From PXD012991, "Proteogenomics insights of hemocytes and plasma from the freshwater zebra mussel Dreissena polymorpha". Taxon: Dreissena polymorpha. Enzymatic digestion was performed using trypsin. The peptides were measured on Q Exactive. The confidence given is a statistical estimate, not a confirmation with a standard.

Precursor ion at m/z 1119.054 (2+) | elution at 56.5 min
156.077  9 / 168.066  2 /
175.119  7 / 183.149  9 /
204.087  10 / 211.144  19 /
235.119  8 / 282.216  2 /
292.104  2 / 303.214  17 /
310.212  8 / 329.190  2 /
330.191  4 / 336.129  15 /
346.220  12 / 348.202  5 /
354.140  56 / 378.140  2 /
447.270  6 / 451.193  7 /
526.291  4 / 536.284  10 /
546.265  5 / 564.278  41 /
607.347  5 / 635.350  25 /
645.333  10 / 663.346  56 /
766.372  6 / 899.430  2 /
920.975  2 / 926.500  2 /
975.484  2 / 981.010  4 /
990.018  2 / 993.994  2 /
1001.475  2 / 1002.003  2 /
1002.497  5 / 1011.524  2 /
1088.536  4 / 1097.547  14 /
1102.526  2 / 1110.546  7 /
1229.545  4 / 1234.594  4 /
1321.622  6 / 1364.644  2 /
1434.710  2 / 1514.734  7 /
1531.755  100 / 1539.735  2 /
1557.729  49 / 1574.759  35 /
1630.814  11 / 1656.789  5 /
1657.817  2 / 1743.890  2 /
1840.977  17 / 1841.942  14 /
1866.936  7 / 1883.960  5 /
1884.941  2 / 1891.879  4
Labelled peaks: no assignments
Best match: none found
Neutral mass: 2236.093 Da